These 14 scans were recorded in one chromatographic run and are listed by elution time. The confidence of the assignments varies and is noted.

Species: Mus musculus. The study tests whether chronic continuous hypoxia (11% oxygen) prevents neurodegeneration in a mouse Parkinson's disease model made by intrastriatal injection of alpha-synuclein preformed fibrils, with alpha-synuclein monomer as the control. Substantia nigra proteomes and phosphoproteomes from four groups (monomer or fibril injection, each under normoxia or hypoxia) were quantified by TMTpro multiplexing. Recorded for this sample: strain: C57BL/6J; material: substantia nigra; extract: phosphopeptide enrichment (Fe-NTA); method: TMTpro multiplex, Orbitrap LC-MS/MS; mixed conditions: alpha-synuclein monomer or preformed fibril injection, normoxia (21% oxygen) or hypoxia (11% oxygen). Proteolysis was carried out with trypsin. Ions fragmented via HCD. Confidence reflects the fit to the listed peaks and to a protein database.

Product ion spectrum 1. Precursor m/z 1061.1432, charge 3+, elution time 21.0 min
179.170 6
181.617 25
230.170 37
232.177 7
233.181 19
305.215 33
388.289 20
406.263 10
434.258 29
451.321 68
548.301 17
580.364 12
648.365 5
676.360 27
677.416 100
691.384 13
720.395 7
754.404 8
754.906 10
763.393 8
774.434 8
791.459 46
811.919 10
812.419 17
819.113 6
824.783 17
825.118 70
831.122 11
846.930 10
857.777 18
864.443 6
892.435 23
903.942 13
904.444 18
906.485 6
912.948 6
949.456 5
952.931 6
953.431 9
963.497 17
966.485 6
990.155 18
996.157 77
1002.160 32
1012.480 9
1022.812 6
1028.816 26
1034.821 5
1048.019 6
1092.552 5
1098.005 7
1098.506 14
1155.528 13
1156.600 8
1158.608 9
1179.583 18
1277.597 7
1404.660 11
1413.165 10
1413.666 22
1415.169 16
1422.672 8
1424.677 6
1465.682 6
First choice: [+304.2071]-ENQSEGK[+304.2071]GS[+79.9663]DS[+79.9663]DSEGDNPEK[+304.2071]
How sure: fairly confident
Other possibilities: [+304.2071]-ENQSEGK[+304.2071]GS[+79.9663]DSDS[+79.9663]EGDNPEK[+304.2071] [doubtful]
PTMs: a TMTpro tag on the N-terminus, a TMTpro tag on K7, phosphorylation on S9, phosphorylation on S11 and a TMTpro tag on K20
Calculated monoisotopic mass: 3180.3955 Da
Explained intensity: 44%
Bond coverage: 14 of 19
Species: Mus musculus
Peak assignments, taking the likeliest candidate:
ion	m/z
cleaved tag	305.215
a1+	406.263
b1+	434.258
y1+	451.321
b2+	548.301
y2+	580.364
a3+	648.365
b3+	676.360
y3+	677.416
b7++	691.384
b9-H3PO4++	754.404
b9-H3PO4++ 13C	754.906
b4+	763.393
y4-NH3+	774.434
y4+	791.459
b10-H3PO4++	811.919
b10-H3PO4++ 13C	812.419
a5+	864.443
b5+	892.435
y5+	906.485
b6+	949.456
b12-H3PO4++	952.931
b12-H3PO4++ 13C	953.431
y7+	1092.552
y8+	1179.583

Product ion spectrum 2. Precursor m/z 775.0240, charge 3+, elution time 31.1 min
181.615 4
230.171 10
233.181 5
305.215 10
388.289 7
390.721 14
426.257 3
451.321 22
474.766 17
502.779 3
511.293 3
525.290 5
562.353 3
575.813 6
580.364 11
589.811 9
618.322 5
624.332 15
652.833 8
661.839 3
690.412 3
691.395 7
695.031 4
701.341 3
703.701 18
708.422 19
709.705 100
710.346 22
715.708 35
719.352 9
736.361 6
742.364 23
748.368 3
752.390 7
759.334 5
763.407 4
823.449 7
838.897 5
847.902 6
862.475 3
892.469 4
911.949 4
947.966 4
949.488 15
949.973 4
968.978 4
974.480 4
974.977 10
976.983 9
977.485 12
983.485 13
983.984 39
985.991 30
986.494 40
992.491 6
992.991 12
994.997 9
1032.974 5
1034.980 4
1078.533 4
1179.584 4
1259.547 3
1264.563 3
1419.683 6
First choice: [+304.2071]-GFDRVS[+79.9663]TEGS[+79.9663]DQEK[+304.2071]
How sure: confident
PTMs: a TMTpro tag on the N-terminus, phosphorylation on S6, phosphorylation on S10 and a TMTpro tag on K14
Calculated monoisotopic mass: 2322.0427 Da
Explained intensity: 30%
Bond coverage: 6 of 13
Species: Mus musculus
Peak assignments:
ion	m/z
cleaved tag	305.215
b4++	390.721
y1+	451.321
b6-H3PO4++	474.766
b7-H3PO4++	525.290
y2-H2O+	562.353
y2+	580.364
b8-H3PO4++	589.811
b9-H3PO4++	618.322
b3+	624.332
y3-H2O+	690.412
y3-NH3+	691.395
y3+	708.422
p-H3PO4+++	742.364
b11-H3PO4++	759.334
b4-NH3+	763.407
y4+	823.449
b5-NH3+	862.475
y5-H3PO4+	892.469
y6-H3PO4+	949.488
y7-H3PO4+	1078.533
y8-H3PO4+	1179.584

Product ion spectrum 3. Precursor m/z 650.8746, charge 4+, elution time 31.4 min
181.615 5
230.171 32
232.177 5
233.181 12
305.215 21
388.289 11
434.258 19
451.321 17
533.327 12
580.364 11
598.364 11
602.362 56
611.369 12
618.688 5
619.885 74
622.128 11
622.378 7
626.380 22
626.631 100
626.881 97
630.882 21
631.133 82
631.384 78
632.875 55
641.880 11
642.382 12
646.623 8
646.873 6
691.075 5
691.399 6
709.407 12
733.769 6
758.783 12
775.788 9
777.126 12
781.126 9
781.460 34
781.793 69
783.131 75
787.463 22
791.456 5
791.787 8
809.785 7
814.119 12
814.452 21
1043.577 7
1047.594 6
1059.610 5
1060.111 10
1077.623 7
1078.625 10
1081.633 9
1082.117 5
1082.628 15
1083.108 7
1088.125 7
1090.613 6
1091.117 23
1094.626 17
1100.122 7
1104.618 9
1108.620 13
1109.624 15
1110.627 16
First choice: [+304.2071]-EVTK[+304.2071]ES[+79.9663]PK[+304.2071]EEK[+304.2071]
How sure: confident
PTMs: a TMTpro tag on the N-terminus, a TMTpro tag on K4, phosphorylation on S6, a TMTpro tag on K8 and a TMTpro tag on K11
Calculated monoisotopic mass: 2599.4616 Da
Explained intensity: 21%
Bond coverage: 7 of 10
Species: Mus musculus
Peak assignments:
ion	m/z
cleaved tag	305.215
b1+	434.258
y1+	451.321
b2+	533.327
y2+	580.364
b5++	598.364
y5-NH3++	611.369
y5++	619.885
p-H3PO4++++	626.380
b6-H3PO4++	632.875
p-NH3++++	646.623
p-NH3++++ 13C	646.873
y3-H2O+	691.399
y3+	709.407

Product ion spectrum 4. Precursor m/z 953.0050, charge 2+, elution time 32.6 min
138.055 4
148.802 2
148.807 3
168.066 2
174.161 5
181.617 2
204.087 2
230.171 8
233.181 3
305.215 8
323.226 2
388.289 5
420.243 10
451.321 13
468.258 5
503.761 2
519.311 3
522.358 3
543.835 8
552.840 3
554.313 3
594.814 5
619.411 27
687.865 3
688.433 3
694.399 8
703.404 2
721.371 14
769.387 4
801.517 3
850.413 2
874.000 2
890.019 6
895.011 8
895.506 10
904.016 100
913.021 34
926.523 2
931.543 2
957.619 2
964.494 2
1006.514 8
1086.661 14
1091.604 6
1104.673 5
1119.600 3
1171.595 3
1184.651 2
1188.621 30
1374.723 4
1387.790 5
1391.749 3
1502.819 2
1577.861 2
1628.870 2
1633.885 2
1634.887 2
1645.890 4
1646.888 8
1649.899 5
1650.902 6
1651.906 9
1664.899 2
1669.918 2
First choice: [+304.2071]-DVSDERLS[+79.9663]PAK[+304.2071]
How sure: confident
PTMs: a TMTpro tag on the N-terminus, phosphorylation on S8 and a TMTpro tag on K11
Calculated monoisotopic mass: 1903.9902 Da
Explained intensity: 61%
Bond coverage: 9 of 10
Species: Mus musculus
Peak assignments:
ion	m/z
cleaved tag	305.215
b1+	420.243
y1+	451.321
b6++	503.761
b2+	519.311
y2+	522.358
y7-H3PO4++	543.835
b8-H3PO4++	594.814
y3+	619.411
y4-H3PO4+	688.433
y10-H3PO4++	694.399
b4+	721.371
y4-NH3+	769.387
y5-H3PO4+	801.517
b5+	850.413
p-H3PO4++	904.016
y6-H3PO4+	957.619
b6+	1006.514
y7-H3PO4+	1086.661
a7+	1091.604
b7+	1119.600
b8-H3PO4+	1188.621
y10-H3PO4+	1387.790

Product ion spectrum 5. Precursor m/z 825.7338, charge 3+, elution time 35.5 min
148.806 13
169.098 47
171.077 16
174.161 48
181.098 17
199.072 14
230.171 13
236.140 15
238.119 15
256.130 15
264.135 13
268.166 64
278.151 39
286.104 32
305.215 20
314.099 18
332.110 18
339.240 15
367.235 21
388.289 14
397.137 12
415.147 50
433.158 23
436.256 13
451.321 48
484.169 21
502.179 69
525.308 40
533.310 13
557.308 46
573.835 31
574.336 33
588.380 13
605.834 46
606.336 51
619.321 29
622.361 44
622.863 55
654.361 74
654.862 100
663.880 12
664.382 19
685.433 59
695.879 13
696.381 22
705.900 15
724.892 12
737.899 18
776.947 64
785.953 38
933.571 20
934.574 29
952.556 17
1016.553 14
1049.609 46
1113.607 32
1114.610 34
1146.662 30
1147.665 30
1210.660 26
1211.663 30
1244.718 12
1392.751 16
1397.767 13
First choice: [+42.0106]-SSDTSPAVVTT[+79.9663]PPPPSM[+15.9949]PHK[+304.2071]
How sure: leaning
Other possibilities: [+42.0106]-SSDTS[+79.9663]PAVVTTPPPPSM[+15.9949]PHK[+304.2071] [doubtful]
Species: Mus musculus
Peak assignments, taking the likeliest candidate:
ion	m/z
b2-H2O+	199.072
SPA-H2O internal	238.119
SPA internal	256.130
PAV internal	268.166
cleaved tag	305.215
b3-H2O+	314.099
b3+	332.110
PAVV internal	367.235
b4-H2O+	415.147
b4+	433.158
y1+	451.321
b5-H2O+	502.179
y7-CH4SO++	525.308
y7++	557.308
y8-CH4SO++	573.835
y8-CH4SO++ 13C	574.336
y2+	588.380
y8++	605.834
y8++ 13C	606.336
y9-CH4SO++	622.361
y9-CH4SO++ 13C	622.863
y9++	654.361
y9++ 13C	654.862
y3+	685.433
y10-H3PO4++	695.879
y10-H3PO4++ 13C	696.381
y6-CH4SO+	952.556
y6+	1016.553
y7-CH4SO+	1049.609
y7+	1113.607
y7+ 13C	1114.610
y8-CH4SO+	1146.662
y8-CH4SO+ 13C	1147.665
y8+	1210.660
y8+ 13C	1211.663

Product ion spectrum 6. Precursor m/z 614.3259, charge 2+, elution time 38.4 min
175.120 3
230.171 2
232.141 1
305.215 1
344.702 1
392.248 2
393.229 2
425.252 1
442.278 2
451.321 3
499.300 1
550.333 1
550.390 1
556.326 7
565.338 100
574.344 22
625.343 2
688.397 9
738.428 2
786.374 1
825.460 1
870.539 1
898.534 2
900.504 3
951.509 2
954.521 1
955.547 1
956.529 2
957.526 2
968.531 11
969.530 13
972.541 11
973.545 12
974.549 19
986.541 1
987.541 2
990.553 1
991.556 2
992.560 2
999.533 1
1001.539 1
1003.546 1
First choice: [+304.2071]-SLS[+79.9663]GGPLGR
How sure: confident
PTMs: a TMTpro tag on the N-terminus and phosphorylation on S3
Calculated monoisotopic mass: 1226.6345 Da
Explained intensity: 53%
Bond coverage: 6 of 8
Species: Mus musculus
Peak assignments:
ion	m/z
y1+	175.120
y2+	232.141
cleaved tag	305.215
b1+	392.248
y4-NH3+	425.252
y4+	442.278
y5+	499.300
y6+	556.326
p-H3PO4++	565.338
y7-H3PO4+	625.343
b5-H3PO4+	688.397
y8-H3PO4+	738.428
b5+	786.374
b7-H3PO4+	898.534
b8-H3PO4+	955.547

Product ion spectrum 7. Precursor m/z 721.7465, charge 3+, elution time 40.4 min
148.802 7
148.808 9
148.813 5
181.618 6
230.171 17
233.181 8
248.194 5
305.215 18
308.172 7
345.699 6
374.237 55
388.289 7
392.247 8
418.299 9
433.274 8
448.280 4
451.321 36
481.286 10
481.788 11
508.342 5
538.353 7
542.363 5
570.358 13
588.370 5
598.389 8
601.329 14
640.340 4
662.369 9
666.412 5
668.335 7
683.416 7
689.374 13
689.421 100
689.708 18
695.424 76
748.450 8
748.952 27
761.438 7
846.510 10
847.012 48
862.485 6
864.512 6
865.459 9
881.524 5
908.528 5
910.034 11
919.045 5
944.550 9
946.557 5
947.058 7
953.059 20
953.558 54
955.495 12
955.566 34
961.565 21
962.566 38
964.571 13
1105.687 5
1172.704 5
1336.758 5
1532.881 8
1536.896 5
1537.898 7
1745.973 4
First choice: [+304.2071]-S[+79.9663]PVPARPLPPTSQK[+304.2071]
How sure: fairly confident
PTMs: a TMTpro tag on the N-terminus, phosphorylation on S1 and a TMTpro tag on K14
Calculated monoisotopic mass: 2162.2110 Da
Explained intensity: 16%
Bond coverage: 6 of 13
Species: Mus musculus
Peak assignments:
ion	m/z
cleaved tag	305.215
y1+	451.321
y6++	481.286
y6++ 13C	481.788
b3-H3PO4+	570.358
a3+	640.340
y3+	666.412
b3+	668.335
y11++	748.450
y13++	846.510
y5+	864.512
y6+	961.565

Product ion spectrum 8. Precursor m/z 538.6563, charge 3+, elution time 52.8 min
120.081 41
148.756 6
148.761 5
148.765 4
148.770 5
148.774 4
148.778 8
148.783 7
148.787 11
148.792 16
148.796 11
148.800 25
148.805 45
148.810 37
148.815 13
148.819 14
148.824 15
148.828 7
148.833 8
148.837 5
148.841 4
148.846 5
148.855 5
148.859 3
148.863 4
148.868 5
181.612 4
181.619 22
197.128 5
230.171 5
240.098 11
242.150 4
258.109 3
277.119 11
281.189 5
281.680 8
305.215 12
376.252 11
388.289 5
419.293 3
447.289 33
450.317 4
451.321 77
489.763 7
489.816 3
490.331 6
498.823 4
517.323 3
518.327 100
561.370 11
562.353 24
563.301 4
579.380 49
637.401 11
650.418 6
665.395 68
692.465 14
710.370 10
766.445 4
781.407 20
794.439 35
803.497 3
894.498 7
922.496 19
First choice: [+304.2071]-AAAFEQLQK[+304.2071]
How sure: confident
PTMs: a TMTpro tag on the N-terminus and a TMTpro tag on K9
Calculated monoisotopic mass: 1612.9434 Da
Explained intensity: 60%
Bond coverage: 8 of 8
Peak assignments:
ion	m/z
F immonium	120.081
EQ-H2O internal	240.098
QL internal	242.150
EQ internal	258.109
FE internal	277.119
y2-NH3++	281.680
cleaved tag	305.215
b1+	376.252
a2+	419.293
b2+	447.289
y1+	451.321
a3+	490.331
b3+	518.327
y2-H2O+	561.370
y2-NH3+	562.353
y2+	579.380
a4+	637.401
b4+	665.395
y3+	692.465
a5+	766.445
b5+	794.439
y4-NH3+	803.497
a6+	894.498
b6+	922.496

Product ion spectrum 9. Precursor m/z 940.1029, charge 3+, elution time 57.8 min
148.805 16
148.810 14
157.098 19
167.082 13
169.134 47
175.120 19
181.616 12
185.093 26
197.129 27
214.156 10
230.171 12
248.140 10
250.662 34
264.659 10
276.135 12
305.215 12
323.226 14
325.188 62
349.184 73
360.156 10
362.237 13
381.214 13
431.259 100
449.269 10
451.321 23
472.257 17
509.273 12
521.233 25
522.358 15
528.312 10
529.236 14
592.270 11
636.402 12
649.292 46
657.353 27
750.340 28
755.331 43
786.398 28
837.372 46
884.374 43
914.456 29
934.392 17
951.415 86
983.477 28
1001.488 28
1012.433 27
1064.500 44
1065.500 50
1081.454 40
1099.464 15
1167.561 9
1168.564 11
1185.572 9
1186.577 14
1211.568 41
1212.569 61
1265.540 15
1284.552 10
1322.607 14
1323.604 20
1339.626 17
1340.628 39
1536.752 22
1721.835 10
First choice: [+304.2071]-GS[+79.9663]PEEQSPSPVQFINSTGAGDSSR
How sure: confident
PTMs: a TMTpro tag on the N-terminus and phosphorylation on S2
Calculated monoisotopic mass: 2817.2779 Da
Explained intensity: 77%
Bond coverage: 17 of 23
Species: Mus musculus
Peak assignments:
ion	m/z
SP-CO internal	157.098
SP-H2O internal	167.082
PV-CO internal	169.134
y1+	175.120
SP internal	185.093
PV internal	197.129
QF-CO internal	248.140
QF internal	276.135
cleaved tag	305.215
PVQ internal	325.188
y3+	349.184
b1+	362.237
PSPV internal	381.214
b2-H3PO4+	431.259
PVQF internal	472.257
PSPVQ internal	509.273
y5+	521.233
b3-H3PO4+	528.312
b2+	529.236
y6+	592.270
y7+	649.292
b4-H3PO4+	657.353
y8+	750.340
b4+	755.331
b5-H3PO4+	786.398
y9+	837.372
b5+	884.374
b6-H3PO4+	914.456
y10-NH3+	934.392
y10+	951.415
b7-H3PO4+	1001.488
b6+	1012.433
y11+	1064.500
y11+ 13C	1065.500
b7-H2O+	1081.454
b7+	1099.464
b9-H3PO4+	1185.572
b9-H3PO4+ 13C	1186.577
y12+	1211.568
b9-H2O+	1265.540
y13-NH3+	1322.607
y13-NH3+ 13C	1323.604
y13+	1339.626

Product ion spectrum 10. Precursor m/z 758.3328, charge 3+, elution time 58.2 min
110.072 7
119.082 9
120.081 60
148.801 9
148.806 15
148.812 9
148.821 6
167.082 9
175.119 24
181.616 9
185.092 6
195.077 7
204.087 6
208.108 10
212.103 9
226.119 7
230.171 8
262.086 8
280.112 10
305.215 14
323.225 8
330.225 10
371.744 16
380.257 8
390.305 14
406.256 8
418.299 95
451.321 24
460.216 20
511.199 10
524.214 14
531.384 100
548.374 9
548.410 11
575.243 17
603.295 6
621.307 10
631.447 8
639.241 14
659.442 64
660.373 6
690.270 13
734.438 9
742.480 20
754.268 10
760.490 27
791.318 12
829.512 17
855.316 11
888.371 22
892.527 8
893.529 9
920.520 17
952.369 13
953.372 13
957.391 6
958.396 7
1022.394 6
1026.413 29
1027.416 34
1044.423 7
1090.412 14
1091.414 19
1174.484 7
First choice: [+304.2071]-LLQTC[+57.0215]FSS[+79.9663]PTDDSM[+15.9949]DR
How sure: fairly confident
Other possibilities: [+304.2071]-LLQTC[+57.0215]FS[+79.9663]SPTDDSM[+15.9949]DR [doubtful]
PTMs: a TMTpro tag on the N-terminus, carbamidomethylation on C5, phosphorylation on S8 and oxidation on M14
Calculated monoisotopic mass: 2271.9714 Da
Explained intensity: 61%
Bond coverage: 11 of 15
Species: Mus musculus
Peak assignments, taking the likeliest candidate:
ion	m/z
F immonium	120.081
y1+	175.119
TC[+57.0215] internal	262.086
cleaved tag	305.215
a1+	390.305
b1+	418.299
y4-CH4SO+	460.216
y9-H3PO4++	511.199
y4+	524.214
b2+	531.384
y5-CH4SO+	575.243
a3+	631.447
y5+	639.241
b3+	659.442
y6-CH4SO+	690.270
b4-H2O+	742.480
y6+	754.268
b4+	760.490
y7-CH4SO+	791.318
y7+	855.316
y8-CH4SO+	888.371
a5+	892.527
a5+ 13C	893.529
b5+	920.520
y8+	952.369
y8+ 13C	953.372

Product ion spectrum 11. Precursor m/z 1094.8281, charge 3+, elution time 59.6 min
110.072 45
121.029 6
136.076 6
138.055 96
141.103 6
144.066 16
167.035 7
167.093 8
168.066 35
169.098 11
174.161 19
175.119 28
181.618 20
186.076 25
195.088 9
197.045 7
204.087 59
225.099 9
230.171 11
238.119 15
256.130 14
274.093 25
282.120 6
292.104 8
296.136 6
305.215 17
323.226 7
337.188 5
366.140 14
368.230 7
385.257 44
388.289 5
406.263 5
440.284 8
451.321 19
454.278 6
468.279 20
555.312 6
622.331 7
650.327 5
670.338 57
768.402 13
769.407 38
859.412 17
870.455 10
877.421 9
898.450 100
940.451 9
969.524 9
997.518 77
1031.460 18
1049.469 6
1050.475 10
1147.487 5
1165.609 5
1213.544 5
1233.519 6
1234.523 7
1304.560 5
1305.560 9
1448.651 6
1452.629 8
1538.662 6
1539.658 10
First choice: [+304.2071]-YSDVEVPASVTGHSFASDGDSGTC[+57.0215]S[+79.9663]PLR
How sure: fairly confident
Other possibilities: [+304.2071]-YSDVEVPASVTGHSFAS[+79.9663]DGDSGTC[+57.0215]SPLR [doubtful]
PTMs: a TMTpro tag on the N-terminus, carbamidomethylation on C24 and phosphorylation on S25
Calculated monoisotopic mass: 3281.4509 Da
Explained intensity: 57%
Bond coverage: 9 of 27
Species: Mus musculus
Peak assignments, taking the likeliest candidate:
ion	m/z
H immonium	110.072
Y immonium	136.076
PA-CO internal	141.103
GH-CO internal	167.093
PA internal	169.098
y1+	175.119
GH internal	195.088
HS internal	225.099
PAS-H2O internal	238.119
PAS internal	256.130
GHS internal	282.120
TGH internal	296.136
cleaved tag	305.215
y3-NH3+	368.230
y3+	385.257
a1+	440.284
y4-H3PO4+	454.278
b1+	468.279
b2+	555.312
b3+	670.338
b4+	769.407
y8-H3PO4+	859.412
a5+	870.455
b5+	898.450
a6+	969.524
b6+	997.518
y10-H3PO4+	1031.460
b8+	1165.609
y12-H3PO4+	1233.519
y12-H3PO4+ 13C	1234.523
y13-H3PO4+	1304.560
y15-H3PO4+	1538.662
y15-H3PO4+ 13C	1539.658

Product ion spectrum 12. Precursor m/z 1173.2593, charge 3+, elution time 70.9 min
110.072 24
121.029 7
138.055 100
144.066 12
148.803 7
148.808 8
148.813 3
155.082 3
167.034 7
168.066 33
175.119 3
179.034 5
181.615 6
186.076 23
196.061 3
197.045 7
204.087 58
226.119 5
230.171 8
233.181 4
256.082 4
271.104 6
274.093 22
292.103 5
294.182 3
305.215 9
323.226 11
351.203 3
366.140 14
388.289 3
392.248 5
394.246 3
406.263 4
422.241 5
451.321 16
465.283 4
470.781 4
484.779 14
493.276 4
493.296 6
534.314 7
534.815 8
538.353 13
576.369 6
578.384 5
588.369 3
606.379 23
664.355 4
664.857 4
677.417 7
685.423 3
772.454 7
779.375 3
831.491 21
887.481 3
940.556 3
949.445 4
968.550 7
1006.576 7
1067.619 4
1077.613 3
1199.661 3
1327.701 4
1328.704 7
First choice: [+304.2071]-TSLPQHVMEPPVGAAAAGTS[+79.9663]GSSLDSFSK[+304.2071]
How sure: doubtful
Other possibilities: [+304.2071]-TSLPQHVMEPPVGAAAAGTSGS[+79.9663]SLDSFSK[+304.2071] [doubtful]; [+304.2071]-TSLPQHVMEPPVGAAAAGTSGSS[+79.9663]LDSFSK[+304.2071] [doubtful]; [+304.2071]-TSLPQHVMEPPVGAAAAGT[+79.9663]SGSSLDSFSK[+304.2071] [doubtful]
Species: Mus musculus
Peak assignments, taking the likeliest candidate:
ion	m/z
H immonium	110.072
PPV internal	294.182
cleaved tag	305.215
PPVG internal	351.203
b1+	406.263
PPVGA internal	422.241
y1+	451.321
b6++	484.779
PPVGAA internal	493.276
b2+	493.296
b7++	534.314
b7++ 13C	534.815
y2+	538.353
a3+	578.384
b3-H2O+	588.369
b3+	606.379
b9++	664.355
b9++ 13C	664.857
y3+	685.423
y4+	772.454
b5+	831.491
y5+	887.481
a6+	940.556
y17++	949.445
b6+	968.550
b7+	1067.619
b9+	1327.701

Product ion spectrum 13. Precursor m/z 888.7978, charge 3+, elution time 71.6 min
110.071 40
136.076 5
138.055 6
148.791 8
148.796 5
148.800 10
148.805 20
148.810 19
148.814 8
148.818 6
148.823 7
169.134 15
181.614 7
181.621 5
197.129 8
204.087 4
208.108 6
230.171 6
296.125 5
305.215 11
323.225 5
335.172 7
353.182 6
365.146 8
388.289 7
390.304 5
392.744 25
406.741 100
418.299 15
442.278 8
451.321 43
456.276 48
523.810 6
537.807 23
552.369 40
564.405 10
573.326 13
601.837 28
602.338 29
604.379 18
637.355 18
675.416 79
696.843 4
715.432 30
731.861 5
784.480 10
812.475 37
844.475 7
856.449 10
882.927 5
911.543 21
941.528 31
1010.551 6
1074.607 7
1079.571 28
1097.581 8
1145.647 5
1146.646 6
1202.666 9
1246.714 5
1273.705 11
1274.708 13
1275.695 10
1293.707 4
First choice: [+304.2071]-LWAHVYAGAPVSS[+79.9663]PEYTK[+304.2071]
How sure: fairly confident
Other possibilities: [+304.2071]-LWAHVYAGAPVS[+79.9663]SPEYTK[+304.2071] [doubtful]
PTMs: a TMTpro tag on the N-terminus, phosphorylation on S13 and a TMTpro tag on K18
Calculated monoisotopic mass: 2663.3646 Da
Explained intensity: 74%
Bond coverage: 14 of 17
Species: Mus musculus
Peak assignments, taking the likeliest candidate:
ion	m/z
H immonium	110.071
Y immonium	136.076
PV-CO internal	169.134
PV internal	197.129
cleaved tag	305.215
a1+	390.304
b4++	406.741
b1+	418.299
y1+	451.321
b5++	456.276
b6++	537.807
y2+	552.369
b7++	573.326
b8++	601.837
b8++ 13C	602.338
b2+	604.379
b9++	637.355
b3+	675.416
y3+	715.432
y10++	731.861
a4+	784.480
b4+	812.475
y4+	844.475
b5+	911.543
y5+	941.528
y6-H3PO4+	1010.551
b6+	1074.607
y7-H3PO4+	1097.581
b7+	1145.647
b7+ 13C	1146.646
b8+	1202.666
b9+	1273.705
b9+ 13C	1274.708
y9-H3PO4+	1293.707

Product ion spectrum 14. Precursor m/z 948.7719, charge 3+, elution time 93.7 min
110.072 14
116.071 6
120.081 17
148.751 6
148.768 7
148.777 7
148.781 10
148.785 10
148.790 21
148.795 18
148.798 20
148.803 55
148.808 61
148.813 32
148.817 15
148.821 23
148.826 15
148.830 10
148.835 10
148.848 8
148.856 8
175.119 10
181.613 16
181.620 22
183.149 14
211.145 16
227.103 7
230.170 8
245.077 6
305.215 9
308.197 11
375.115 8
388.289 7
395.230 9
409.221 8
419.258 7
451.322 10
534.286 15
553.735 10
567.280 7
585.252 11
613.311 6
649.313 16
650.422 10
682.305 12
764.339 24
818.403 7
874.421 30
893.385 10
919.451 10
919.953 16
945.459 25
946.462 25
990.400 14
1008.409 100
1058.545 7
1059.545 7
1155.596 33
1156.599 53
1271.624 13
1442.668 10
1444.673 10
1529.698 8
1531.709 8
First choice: [+304.2071]-GGDDDEDPPLSGDDPLAGGFGFSFR
How sure: confident
PTMs: a TMTpro tag on the N-terminus
Calculated monoisotopic mass: 2843.2847 Da
Explained intensity: 41%
Bond coverage: 15 of 24
Species: Mus musculus
Peak assignments:
ion	m/z
F immonium	120.081
y1+	175.119
cleaved tag	305.215
PPL internal	308.197
SGDD internal	375.115
PPLS internal	395.230
y3+	409.221
b2+	419.258
b3+	534.286
PPLSGD internal	567.280
PLSGDD internal	585.252
y5+	613.311
b4+	649.313
b5+	764.339
y8+	874.421
b6+	893.385
y9+	945.459
y9+ 13C	946.462
b7-H2O+	990.400
b7+	1008.409
y10+	1058.545
y10+ 13C	1059.545
y11+	1155.596
y14+	1442.668
y15+	1529.698